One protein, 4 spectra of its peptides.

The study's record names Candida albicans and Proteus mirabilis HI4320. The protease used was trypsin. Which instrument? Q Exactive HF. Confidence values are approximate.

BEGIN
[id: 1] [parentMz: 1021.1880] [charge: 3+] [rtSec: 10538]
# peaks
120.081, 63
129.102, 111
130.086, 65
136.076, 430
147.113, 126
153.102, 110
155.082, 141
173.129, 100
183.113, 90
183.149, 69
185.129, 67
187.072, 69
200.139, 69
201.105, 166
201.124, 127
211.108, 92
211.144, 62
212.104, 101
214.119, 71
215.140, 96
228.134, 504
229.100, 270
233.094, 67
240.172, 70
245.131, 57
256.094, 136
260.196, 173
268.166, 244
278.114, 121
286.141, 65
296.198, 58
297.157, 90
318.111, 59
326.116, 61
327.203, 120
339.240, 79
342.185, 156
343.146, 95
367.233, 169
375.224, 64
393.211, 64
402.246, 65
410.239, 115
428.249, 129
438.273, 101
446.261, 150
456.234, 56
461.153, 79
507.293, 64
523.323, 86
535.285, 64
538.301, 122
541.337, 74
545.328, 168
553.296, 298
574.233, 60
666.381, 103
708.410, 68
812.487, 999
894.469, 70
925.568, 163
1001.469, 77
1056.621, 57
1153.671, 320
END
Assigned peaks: 129.10 y1-H2O; 130.09 y1-NH3; 136.08 imm(Y); 147.11 y1; 155.08 int(PG); 173.13 int(VT-CO); 183.11 int(VT-H2O); 183.15 int(LP-CO); 187.07 int(GE); 200.14 a2; 201.11 int(PM-CO); 201.12 int(VT); 211.11 b2-NH3; 211.14 int(LP); 212.10 int(NP); 214.12 int(NV); 215.14 int(TL); 228.13 b2; 229.10 int(PM); 245.13 int(IM); 260.20 y2; 268.17 int(LPG); 278.11 int(YN); 286.14 int(VAD); 318.11 int(MGE); 327.20 b3; 342.19 int(PML); 343.15 int(NPM); 367.23 int(PGIV); 375.22 y3; 410.24 b4-H2O; 428.25 b4; 438.27 int(PGIVA); 446.26 y4; 461.15 int(TEDD); 523.32 b5-H2O; 541.34 b5; 545.33 y5; 553.30 int(PGIVAD); 812.49 y8; 925.57 y9; 1001.47 b9; 1056.62 y10; 1153.67 y11
Candidate sequences: {"LNVTLTEDDIMGESLYNPMLPGIVADLK": 0.99}

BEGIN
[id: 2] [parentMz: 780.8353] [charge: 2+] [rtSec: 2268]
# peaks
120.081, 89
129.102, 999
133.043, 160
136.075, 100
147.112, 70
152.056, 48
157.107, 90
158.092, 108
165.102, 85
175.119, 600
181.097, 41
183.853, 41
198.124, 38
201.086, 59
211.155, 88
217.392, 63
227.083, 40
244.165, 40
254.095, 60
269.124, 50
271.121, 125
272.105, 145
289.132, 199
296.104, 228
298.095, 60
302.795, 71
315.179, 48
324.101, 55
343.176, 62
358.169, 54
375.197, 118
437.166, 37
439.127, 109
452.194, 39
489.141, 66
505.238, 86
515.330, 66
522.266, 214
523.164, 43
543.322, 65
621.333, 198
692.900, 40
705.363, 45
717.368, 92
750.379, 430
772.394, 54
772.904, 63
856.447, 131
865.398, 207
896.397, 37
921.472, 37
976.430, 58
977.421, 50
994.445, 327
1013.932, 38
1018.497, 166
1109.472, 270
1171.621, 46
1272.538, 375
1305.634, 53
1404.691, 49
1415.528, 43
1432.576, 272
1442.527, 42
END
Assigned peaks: 120.08 imm(F); 133.04 imm(C(cam)); 136.08 imm(Y); 157.11 y1-H2O; 158.09 y1-NH3; 175.12 y1; 201.09 int(AE); 271.12 b2-H2O; 272.11 b2-NH3; 289.13 b2; 296.10 int(C(cam)Y-CO); 324.10 int(C(cam)Y); 358.17 y3-NH3; 375.20 y3; 439.13 int(C(cam)YD); 452.19 b3; 489.14 int(DEDE); 505.24 y4-NH3; 522.27 y4; 523.16 int(YDED); 621.33 y5; 750.38 y6; 865.40 y7; 976.43 y8-H2O; 977.42 y8-NH3; 994.45 y8; 1109.47 y9; 1272.54 y10; 1415.53 y11-NH3; 1432.58 y11
Candidate sequences: {"KC(cam)YDEDEVFAER": 0.99}

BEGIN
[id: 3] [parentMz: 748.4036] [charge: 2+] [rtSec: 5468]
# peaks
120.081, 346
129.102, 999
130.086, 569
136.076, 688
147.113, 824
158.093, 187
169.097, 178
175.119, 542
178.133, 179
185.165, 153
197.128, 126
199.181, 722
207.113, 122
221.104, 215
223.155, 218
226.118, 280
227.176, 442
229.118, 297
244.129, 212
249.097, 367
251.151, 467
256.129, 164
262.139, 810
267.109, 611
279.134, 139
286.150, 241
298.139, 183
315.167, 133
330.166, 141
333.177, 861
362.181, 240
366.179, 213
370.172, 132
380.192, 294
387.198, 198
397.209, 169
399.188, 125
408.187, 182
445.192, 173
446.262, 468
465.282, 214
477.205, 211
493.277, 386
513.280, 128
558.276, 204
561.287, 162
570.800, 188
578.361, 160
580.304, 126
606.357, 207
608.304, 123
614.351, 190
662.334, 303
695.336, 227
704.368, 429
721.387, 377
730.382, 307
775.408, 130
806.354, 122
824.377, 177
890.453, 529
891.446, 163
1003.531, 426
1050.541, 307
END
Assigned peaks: 129.10 y1-H2O; 130.09 y1-NH3; 147.11 y1; 199.18 a2; 223.16 int(HL-CO); 227.18 b2; 229.12 int(LD); 244.13 y2-H2O; 249.10 int(EH-H2O); 251.15 int(HL); 262.14 y2; 267.11 int(EH); 315.17 y3-H2O; 330.17 int(DIT); 333.18 y3; 362.18 int(LEH-H2O); 366.18 int(HLD); 380.19 int(LEH); 445.19 int(DITD); 446.26 y4; 465.28 a4; 493.28 b4; 561.29 y5; 570.80 y10^2+; 606.36 b5; 662.33 y6; 721.39 b6; 890.45 y8; 1003.53 y9; 1050.54 b9
Candidate sequences: {"ILEHLDITDIADK": 0.99}

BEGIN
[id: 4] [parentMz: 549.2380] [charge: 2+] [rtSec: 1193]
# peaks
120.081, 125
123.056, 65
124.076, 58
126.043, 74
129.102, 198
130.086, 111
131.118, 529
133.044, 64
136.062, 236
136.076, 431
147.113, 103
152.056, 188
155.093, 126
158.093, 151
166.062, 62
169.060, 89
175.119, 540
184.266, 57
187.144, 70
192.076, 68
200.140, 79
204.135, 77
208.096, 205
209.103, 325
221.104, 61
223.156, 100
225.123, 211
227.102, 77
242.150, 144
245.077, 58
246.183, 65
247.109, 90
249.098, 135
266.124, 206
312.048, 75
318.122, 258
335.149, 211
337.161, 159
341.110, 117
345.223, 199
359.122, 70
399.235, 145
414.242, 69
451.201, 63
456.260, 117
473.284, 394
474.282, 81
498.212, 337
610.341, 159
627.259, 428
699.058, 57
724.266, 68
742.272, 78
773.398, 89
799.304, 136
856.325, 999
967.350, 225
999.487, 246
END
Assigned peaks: 133.04 imm(C(cam)); 136.08 imm(Y); 158.09 y1-NH3; 175.12 y1; 225.12 b2-NH3; 242.15 b2; 245.08 int(DE); 318.12 y2-NH3; 335.15 y2; 359.12 int(GGDE); 498.21 y3; 627.26 y4; 724.27 y5-H2O; 799.30 y6; 856.33 y7; 967.35 y8-NH3
Candidate sequences: {"LQGGDEYC(cam)R": 0.99}

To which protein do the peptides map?
Arginine--tRNA ligase (argS, B4ETN5, Proteus mirabilis).

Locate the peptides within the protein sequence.
ILEHLDITDIADK (62-74), KCYDEDEVFAER (198-209), LQGGDEYCR (217-225), LNVTLTEDDIMGESLYNPMLPGIVADLK (246-273).

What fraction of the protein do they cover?
Covered: 62 of 576 residues = 11%.